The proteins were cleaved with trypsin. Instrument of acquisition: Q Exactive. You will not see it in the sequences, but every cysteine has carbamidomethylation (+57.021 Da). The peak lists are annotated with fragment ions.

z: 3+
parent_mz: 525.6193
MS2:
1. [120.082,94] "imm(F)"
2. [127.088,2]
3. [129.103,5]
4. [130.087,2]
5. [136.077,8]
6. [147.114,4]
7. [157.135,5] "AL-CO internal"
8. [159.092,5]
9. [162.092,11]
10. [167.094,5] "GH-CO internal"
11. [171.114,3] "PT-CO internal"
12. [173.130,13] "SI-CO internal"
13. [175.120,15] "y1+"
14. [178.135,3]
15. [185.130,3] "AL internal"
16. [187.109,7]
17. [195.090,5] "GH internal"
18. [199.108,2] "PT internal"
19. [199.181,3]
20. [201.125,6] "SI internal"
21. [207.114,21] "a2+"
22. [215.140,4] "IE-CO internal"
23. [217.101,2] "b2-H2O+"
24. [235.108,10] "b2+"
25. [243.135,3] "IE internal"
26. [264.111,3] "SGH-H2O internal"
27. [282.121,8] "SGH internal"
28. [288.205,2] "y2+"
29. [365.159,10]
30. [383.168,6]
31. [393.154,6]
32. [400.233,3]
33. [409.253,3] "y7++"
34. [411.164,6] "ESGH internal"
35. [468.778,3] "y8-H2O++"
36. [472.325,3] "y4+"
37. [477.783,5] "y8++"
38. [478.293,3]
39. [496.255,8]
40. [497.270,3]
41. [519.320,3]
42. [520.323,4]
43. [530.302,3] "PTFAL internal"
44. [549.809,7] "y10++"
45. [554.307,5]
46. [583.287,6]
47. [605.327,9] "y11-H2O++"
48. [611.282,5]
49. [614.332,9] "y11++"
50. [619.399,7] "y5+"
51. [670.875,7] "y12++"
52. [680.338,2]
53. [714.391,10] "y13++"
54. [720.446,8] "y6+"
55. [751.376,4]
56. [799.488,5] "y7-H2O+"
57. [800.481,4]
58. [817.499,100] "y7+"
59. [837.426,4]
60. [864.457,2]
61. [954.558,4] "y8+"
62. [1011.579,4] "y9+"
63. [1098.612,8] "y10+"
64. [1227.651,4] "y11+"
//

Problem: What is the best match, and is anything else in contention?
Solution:
* FSIESGHPTFALIR | 99%